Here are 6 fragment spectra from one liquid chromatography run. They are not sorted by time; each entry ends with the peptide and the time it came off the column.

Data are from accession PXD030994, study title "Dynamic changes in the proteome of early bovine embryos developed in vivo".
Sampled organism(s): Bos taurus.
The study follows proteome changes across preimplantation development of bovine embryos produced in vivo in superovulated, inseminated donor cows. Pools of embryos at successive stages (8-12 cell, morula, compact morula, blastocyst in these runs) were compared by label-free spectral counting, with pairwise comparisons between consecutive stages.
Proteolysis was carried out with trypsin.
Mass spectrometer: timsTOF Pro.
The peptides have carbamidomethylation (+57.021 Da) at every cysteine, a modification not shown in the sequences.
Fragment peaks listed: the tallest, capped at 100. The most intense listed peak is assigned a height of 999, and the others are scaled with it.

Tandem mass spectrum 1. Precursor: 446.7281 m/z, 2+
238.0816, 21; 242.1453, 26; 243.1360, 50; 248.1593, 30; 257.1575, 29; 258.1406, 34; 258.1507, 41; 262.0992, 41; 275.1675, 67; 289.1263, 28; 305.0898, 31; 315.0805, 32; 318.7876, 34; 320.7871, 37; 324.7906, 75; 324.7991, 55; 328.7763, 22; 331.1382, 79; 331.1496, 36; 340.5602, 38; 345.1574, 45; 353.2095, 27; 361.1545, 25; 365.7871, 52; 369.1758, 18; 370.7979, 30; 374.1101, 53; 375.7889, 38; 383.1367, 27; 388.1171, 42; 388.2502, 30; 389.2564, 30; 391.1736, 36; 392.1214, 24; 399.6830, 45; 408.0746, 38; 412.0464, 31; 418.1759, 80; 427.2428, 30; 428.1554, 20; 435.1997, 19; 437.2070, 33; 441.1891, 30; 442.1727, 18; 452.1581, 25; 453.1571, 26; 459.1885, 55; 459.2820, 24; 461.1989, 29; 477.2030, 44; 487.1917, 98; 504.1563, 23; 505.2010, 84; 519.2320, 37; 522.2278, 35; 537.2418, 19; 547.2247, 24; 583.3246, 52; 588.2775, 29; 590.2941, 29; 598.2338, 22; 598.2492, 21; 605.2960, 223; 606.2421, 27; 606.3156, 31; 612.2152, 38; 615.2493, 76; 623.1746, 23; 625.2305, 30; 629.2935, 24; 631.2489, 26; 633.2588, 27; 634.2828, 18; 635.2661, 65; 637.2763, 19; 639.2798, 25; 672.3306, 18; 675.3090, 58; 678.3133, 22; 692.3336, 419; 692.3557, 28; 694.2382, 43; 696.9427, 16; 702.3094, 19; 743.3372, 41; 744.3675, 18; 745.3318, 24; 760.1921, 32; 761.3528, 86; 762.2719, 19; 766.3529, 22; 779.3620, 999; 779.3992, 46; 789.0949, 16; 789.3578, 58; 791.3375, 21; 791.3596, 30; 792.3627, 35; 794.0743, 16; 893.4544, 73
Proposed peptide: LSSCGLQK [almost certain]
Fragment annotation:
779.3620: y7
692.3336: y6
605.2960: y5
487.1917: b5-H2O
761.3528: y7-H2O
505.2010: b5
331.1382: int(CGL)
275.1675: y2
675.3090: y6-NH3
477.2030: a5
258.1406: y2-NH3
305.0898: int(SCG)
388.2502: y3
588.2775: y5-NH3
257.1575: y2-H2O
242.1453: int(LQ)
392.1214: int(SSCG)
Recorded at 7.5 min

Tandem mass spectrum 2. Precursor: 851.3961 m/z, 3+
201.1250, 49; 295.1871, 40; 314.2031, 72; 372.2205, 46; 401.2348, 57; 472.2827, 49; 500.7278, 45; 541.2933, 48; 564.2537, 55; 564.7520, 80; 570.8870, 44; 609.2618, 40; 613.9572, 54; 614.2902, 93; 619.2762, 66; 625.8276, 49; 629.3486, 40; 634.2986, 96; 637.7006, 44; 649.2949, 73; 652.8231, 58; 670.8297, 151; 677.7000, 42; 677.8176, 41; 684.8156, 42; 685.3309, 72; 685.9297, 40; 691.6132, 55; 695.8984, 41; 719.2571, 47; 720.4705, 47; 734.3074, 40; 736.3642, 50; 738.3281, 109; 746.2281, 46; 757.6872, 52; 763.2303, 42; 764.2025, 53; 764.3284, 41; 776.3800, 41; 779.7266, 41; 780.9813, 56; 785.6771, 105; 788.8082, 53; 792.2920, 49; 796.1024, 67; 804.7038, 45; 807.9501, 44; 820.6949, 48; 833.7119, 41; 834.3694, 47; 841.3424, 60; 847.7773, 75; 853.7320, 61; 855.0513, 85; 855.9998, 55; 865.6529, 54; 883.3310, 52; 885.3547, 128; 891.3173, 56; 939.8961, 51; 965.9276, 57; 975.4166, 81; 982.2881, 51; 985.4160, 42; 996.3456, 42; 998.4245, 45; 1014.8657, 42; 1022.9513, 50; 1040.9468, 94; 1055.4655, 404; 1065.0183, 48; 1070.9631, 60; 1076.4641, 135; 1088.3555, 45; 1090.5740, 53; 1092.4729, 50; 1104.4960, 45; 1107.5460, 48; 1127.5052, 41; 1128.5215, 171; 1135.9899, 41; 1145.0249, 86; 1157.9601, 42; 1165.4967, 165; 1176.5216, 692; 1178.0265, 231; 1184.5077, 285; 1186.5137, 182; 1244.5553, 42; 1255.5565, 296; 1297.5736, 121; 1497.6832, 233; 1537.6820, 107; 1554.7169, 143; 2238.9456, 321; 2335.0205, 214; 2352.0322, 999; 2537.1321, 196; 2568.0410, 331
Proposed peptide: TVLSANADHM[Oxidation]AQIEGLM[Oxidation]DDVDFK [highly likely]
Fragment annotation:
2352.0322: y21
1176.5216: y21++
1055.4655: y9
2238.9456: y20
1255.5565: b12
1184.5077: y10
1497.6832: b14
2335.0205: y21-NH3
1554.7169: b15
1076.4641: y19++
885.3547: y7
1297.5736: y11
738.3281: y6
1537.6820: b15-NH3
1040.9468: y18++
975.4166: y17-NH3++
649.2949: y11++
314.2031: b3
619.2762: b12-H2O++
401.2348: b4
564.2537: b11++
939.8961: y16-NH3++
1022.9513: b19++
201.1250: b2
472.2827: b5
998.4245: y8
684.8156: b13++
1127.5052: b11
Recorded at 65.3 min

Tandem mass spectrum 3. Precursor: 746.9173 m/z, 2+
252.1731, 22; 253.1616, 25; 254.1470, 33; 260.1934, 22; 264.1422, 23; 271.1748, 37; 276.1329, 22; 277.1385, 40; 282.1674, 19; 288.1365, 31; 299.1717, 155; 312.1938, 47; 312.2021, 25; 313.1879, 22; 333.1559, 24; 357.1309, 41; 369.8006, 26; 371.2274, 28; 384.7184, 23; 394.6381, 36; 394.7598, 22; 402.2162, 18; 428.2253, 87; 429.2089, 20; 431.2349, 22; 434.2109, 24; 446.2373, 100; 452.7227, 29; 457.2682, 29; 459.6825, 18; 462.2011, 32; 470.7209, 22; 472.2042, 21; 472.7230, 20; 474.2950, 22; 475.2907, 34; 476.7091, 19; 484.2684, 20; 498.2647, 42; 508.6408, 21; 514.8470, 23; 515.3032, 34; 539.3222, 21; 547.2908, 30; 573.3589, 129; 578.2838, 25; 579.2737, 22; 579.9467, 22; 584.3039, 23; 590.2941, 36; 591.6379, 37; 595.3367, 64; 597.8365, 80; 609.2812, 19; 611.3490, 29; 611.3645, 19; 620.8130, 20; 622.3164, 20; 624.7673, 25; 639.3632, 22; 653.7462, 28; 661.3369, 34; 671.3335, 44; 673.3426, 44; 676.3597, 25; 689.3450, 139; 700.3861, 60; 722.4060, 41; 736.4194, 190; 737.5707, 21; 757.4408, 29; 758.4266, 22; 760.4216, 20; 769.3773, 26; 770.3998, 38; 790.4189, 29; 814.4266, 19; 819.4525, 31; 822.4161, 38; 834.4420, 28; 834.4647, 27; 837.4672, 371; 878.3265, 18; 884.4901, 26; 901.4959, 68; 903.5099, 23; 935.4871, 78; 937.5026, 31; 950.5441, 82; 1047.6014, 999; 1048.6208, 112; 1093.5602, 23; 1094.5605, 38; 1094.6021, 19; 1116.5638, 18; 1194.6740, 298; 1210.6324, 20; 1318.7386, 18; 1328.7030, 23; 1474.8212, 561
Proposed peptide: QGIFPITYVDVIK [almost certain]
Fragment annotation:
1047.6014: y9
837.4672: y7
1194.6740: y10
736.4194: y6
299.1717: b3
689.3450: int(PITYVD)
573.3589: y5
446.2373: b4
428.2253: b4-H2O
950.5441: y8
597.8365: y10++
271.1748: a3
515.3032: y9-H2O++
819.4525: y7-H2O
457.2682: y4-NH3
1328.7030: b12-H2O
260.1934: y2
474.2950: y4
429.2089: b4-NH3
1116.5638: b10-H2O
Recorded at 86.5 min

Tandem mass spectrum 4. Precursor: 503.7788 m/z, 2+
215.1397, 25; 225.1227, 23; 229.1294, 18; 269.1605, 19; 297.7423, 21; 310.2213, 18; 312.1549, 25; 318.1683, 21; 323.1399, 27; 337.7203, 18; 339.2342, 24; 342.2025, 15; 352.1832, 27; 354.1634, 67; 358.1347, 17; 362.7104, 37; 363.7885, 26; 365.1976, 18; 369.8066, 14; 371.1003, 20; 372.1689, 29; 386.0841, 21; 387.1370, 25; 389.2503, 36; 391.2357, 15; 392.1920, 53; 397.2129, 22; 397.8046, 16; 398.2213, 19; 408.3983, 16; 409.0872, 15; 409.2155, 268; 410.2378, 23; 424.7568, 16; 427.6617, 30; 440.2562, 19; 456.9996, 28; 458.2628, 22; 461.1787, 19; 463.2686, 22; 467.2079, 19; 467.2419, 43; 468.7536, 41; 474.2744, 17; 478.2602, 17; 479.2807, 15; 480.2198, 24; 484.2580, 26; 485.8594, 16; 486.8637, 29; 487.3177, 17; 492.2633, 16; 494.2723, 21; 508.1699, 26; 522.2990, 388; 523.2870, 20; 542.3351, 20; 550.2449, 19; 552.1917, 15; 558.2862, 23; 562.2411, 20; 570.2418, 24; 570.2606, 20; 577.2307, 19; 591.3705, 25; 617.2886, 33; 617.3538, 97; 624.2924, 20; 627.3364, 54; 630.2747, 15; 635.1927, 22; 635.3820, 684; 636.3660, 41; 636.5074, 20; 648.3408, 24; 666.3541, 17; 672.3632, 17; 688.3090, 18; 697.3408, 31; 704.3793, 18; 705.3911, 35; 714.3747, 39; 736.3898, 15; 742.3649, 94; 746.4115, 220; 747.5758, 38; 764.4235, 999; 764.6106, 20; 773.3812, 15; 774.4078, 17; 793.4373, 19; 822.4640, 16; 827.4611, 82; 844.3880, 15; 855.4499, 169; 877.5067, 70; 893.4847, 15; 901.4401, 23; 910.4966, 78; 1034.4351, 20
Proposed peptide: ELELLYAR [almost certain]
Fragment annotation:
764.4235: y6
635.3820: y5
522.2990: y4
409.2155: y3
746.4115: y6-H2O
877.5067: y7
354.1634: b3-H2O
392.1920: y3-NH3
467.2419: b4-H2O
372.1689: b3
215.1397: a2
225.1227: b2-H2O
229.1294: y2-NH3
Recorded at 54.6 min

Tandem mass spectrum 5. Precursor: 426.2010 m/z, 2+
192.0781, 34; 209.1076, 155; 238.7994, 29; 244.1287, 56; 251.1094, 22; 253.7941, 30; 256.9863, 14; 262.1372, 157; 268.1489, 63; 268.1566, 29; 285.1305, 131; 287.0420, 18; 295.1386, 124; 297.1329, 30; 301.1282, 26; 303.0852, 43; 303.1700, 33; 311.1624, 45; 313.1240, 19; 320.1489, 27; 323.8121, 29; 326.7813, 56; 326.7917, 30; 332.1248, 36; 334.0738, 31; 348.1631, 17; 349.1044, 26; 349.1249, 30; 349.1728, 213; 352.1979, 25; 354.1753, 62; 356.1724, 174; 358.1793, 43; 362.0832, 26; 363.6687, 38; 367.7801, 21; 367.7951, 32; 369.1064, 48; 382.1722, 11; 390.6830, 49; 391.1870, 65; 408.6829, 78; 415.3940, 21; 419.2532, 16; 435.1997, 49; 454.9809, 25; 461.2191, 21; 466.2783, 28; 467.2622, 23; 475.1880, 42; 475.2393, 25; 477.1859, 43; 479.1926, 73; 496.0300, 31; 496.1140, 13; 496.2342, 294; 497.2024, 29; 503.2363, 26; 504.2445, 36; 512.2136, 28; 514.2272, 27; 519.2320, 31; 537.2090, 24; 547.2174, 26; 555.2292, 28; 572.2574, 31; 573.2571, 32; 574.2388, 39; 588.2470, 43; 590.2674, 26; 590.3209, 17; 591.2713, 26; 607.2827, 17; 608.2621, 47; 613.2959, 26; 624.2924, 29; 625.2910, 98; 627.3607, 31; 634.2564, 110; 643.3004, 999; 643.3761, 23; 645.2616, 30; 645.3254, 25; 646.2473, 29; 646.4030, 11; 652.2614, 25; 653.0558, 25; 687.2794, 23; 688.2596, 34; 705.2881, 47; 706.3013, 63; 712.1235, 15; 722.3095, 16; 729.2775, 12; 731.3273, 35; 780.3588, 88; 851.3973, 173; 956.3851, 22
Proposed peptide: AHFFSDK [almost certain]
Fragment annotation:
643.3004: y5
496.2342: y4
349.1728: y3
356.1724: b3
851.3973: parent
262.1372: y2
285.1305: int(HF)
295.1386: int(FF)
625.2910: y5-H2O
780.3588: y6
244.1287: y2-H2O
390.6830: y6++
705.2881: b6
572.2574: b5-H2O
519.2320: int(HFFS)
503.2363: b4
590.2674: b5
475.2393: a4
687.2794: b6-H2O
382.1722: y6-NH3++
Recorded at 8.1 min

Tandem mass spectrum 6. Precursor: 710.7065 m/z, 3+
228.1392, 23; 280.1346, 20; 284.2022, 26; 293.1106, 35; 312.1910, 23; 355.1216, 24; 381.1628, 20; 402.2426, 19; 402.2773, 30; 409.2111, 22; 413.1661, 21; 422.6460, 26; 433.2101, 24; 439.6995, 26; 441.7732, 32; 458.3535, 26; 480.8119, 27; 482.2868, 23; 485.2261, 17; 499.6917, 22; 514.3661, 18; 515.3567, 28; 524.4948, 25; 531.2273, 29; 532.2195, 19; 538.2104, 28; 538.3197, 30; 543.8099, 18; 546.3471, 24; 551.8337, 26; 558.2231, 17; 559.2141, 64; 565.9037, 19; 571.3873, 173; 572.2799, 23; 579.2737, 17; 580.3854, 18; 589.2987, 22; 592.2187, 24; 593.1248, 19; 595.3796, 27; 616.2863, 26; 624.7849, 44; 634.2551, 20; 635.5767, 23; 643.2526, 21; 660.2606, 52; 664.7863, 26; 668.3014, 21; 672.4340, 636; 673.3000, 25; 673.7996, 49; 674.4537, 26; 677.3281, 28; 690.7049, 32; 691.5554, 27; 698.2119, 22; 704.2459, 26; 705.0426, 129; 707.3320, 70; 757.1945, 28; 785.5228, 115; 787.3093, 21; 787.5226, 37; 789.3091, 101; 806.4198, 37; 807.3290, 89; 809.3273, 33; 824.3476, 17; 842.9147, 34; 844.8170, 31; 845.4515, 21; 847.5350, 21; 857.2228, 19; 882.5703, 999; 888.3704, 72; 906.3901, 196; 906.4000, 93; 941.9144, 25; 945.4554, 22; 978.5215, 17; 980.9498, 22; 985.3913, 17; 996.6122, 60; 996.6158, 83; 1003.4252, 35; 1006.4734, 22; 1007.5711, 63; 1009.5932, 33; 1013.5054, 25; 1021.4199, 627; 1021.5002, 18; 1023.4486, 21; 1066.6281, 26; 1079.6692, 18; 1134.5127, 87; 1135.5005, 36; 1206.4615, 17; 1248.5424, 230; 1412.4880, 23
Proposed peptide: EYHETFVDINPLTGIILR [almost certain]
Fragment annotation:
882.5703: y8
672.4340: y6
1021.4199: b8
1248.5424: b10
571.3873: y5
705.0426: parent-NH3+++
785.5228: y7
789.3091: b6-H2O
906.4000: b7
807.3290: b6
1134.5127: b9
996.6158: y9
559.2141: b4
660.2606: b5
624.7849: b10++
293.1106: b2
1003.4252: b8-H2O
595.3796: int(PLTGII)
664.7863: b11-NH3++
673.3000: b11++
546.3471: y10-H2O++
312.1910: int(PLT)
514.3661: y4
978.5215: b17++
Recorded at 91.8 min